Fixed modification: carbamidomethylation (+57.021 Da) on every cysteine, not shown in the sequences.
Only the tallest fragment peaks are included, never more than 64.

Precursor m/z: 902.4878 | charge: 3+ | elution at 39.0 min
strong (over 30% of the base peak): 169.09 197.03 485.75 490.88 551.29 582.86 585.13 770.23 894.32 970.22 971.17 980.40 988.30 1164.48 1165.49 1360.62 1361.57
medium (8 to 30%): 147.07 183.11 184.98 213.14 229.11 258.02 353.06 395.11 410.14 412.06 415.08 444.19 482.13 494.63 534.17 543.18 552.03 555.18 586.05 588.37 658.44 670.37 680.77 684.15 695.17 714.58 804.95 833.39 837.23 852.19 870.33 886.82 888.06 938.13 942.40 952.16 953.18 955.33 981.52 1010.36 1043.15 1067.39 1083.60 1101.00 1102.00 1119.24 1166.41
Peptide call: QDNVETEATMLIPVPSPIGGVIVIGR
Confidence in the match: 0.90
Modifications: none; Calculated monoisotopic mass: 2704.4470 Da; Precursor mass error: -2.0 ppm; Intensity explained: 38%; Cleavages seen: 10 of 25; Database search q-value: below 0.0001; Species: Drosophila melanogaster; Observed mass: 2704.442 Da; Order not shown by the fragments: Q1-V4, E5-T6, E7-T9, P13-V14, P17-I18, G19-I22, V23-R26
Annotation:
mz,ion
229.11,b4²⁺
444.19,y4
490.88,y10²⁺
494.63,b9²⁺
534.17,y11²⁺
582.86,y12²⁺
680.77,y14²⁺
695.17,y7-H2O
770.23,y8
970.22,b9-H2O
980.40,y10
988.30,b9
1010.36,y20²⁺
1067.39,y11
1119.24,b10
1164.48,y12
1165.49,y12+i
1360.62,y14

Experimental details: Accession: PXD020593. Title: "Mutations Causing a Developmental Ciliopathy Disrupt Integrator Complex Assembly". The study's record names Drosophila melanogaster and Homo sapiens. Digestion was done with trypsin. The experiment used Orbitrap Fusion as its mass spectrometer. Fragment masses are of low resolution, good to about 0.5 m/z.